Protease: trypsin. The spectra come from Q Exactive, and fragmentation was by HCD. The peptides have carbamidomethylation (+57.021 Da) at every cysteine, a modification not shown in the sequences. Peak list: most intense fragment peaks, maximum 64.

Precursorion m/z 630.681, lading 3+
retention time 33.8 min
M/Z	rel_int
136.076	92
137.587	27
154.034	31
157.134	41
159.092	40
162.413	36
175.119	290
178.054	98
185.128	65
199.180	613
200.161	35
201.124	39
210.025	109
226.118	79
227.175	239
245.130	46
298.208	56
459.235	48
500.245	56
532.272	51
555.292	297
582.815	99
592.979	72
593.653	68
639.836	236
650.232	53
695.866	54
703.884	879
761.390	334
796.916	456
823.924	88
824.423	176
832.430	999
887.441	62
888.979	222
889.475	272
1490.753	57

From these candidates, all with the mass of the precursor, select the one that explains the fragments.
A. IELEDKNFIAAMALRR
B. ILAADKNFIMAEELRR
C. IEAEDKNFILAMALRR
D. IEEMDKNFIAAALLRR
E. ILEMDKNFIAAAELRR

Option B. Tally of matched b and y ions: 2 for A, 10 for B, 2 for C, 2 for D and 4 for E.

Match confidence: 99%
Peak identities:
175.119	y1
582.815	y9^2+
639.836	y10^2+
703.884	y11^2+
761.390	y12^2+
796.916	y13^2+
832.430	y14^2+
555.292	y14^3+
888.979	y15^2+
227.175	b2
298.208	b3
887.441	y7-NH3
823.924	y14-NH3^2+
199.180	a2
157.134	int. LA-CO
185.128	int. LA
245.130	int. IM
889.475	y15^2+ iso1